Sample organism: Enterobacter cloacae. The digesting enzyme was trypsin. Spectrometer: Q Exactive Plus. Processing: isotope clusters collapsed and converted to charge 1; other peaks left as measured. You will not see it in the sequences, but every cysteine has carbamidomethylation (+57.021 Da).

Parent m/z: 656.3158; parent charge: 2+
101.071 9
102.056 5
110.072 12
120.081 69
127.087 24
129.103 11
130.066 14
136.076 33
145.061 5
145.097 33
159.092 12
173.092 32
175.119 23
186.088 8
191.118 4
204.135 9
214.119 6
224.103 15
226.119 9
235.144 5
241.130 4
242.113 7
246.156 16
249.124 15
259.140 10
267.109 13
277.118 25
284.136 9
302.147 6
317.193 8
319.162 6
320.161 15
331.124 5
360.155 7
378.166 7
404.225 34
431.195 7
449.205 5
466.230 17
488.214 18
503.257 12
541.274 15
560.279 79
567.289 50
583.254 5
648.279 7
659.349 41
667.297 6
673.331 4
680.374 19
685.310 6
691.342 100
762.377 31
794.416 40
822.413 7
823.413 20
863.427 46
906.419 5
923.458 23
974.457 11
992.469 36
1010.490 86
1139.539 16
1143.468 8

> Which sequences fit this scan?
TAFETAPQFDGK 0.99

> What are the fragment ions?
204.14 = y2+, 319.16 = y3+, 466.23 = y4+, 691.34 = y6+, 762.38 = y7+, 863.43 = y8+, 992.47 = y9+, 1139.54 = y10+, 173.09 = b2+, 320.16 = b3+, 449.21 = b4+, 129.10 = y1-H2O+, 673.33 = y6-H2O+, 974.46 = y9-H2O+, 302.15 = b3-H2O+, 431.20 = b4-H2O+, 145.10 = a2+, 360.16 = internal FET-H2O, 378.17 = internal FET, 488.21 = internal PQFD, 101.07 = immonium Q, 102.06 = immonium E, 120.08 = immonium F

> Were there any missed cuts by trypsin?
It has none.

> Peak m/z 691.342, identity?
The annotation at m/z 691.342 is y6+, which stands for the last 6 residues (PQFDGK), charge 1+.

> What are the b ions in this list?
b2, b3 and b4.